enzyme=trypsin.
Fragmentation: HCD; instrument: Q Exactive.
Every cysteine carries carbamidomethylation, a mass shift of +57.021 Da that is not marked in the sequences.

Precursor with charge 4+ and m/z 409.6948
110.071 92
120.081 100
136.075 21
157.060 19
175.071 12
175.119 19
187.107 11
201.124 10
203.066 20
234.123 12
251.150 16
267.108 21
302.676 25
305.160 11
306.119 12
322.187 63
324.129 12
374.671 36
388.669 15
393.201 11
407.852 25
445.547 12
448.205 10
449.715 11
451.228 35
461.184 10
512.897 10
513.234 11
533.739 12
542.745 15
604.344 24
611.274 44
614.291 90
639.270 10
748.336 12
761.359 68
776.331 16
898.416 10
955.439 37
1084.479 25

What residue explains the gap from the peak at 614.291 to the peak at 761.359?
Here the gap is 147.068, a match for phenylalanine (F) with its residue mass of 147.068.

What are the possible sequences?
VSDLHEGHFYEFR (very high)

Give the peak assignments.
175.119 = y1 +R, 322.187 = y2 +F, 451.228 = y3 +E, 614.291 = y4 +Y, 761.359 = y5 +F, 898.416 = y6 +H, 449.715 = y6²⁺, 955.439 = y7 +G, 1084.479 = y8 +E, 542.745 = y8²⁺, 611.274 = y9²⁺ +H, 407.852 = y9³⁺, 445.547 = y10³⁺ +L, 512.897 = y12³⁺ +SD, 187.107 = b2 +VS, 305.160 = y2-NH3, 533.739 = y8-H2O²⁺, 175.071 = internal-SD-CO, 203.066 = internal-SD, 251.150 = internal-LH, 267.108 = internal-HE, 306.119 = internal-HEG-H2O, 324.129 = internal-HEG, 110.071 = imm. H, 120.081 = imm. F, 136.075 = imm. Y, 513.234 = y12³⁺ 13C